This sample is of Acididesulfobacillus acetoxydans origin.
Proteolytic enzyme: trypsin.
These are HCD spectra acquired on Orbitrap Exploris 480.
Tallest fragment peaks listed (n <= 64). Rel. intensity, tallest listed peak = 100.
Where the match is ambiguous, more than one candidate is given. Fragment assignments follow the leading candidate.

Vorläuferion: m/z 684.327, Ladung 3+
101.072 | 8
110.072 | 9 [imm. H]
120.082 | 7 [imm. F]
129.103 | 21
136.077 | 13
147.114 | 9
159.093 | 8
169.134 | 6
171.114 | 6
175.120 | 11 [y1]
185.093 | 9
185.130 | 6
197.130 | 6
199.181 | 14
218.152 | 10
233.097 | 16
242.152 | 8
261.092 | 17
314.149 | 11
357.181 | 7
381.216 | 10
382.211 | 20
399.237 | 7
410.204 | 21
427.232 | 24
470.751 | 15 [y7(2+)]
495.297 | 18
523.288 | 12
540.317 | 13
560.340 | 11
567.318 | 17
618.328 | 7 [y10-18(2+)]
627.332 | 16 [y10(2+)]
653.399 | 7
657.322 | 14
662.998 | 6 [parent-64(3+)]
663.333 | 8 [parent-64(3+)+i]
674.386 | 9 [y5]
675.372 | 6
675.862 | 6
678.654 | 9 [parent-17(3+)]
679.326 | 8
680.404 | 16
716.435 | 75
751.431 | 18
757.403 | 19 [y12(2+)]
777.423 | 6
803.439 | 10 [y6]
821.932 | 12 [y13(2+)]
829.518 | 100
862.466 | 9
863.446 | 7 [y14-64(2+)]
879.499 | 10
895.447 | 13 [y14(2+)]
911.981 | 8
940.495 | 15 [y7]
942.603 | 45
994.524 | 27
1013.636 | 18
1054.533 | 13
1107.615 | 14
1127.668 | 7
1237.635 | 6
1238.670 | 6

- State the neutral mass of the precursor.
  It is 2049.959 Da, since (m/z − 1.00728) × 3 gives that value.

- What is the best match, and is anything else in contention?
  {"M(+15.99)NM(+15.99)EFIEAIHELEKER": "99%"}
Likely interfering peptide: LGANAILGVSLAAAK/2 at m/z 684.92, with 147.114: y1, 171.114: b2, 218.152: y2, 242.152: b3, 427.232: b5, 540.317: b6, 560.340: y6, 653.399: b7, 716.435: y8, 829.518: y9, 942.603: y10, 1013.636: y11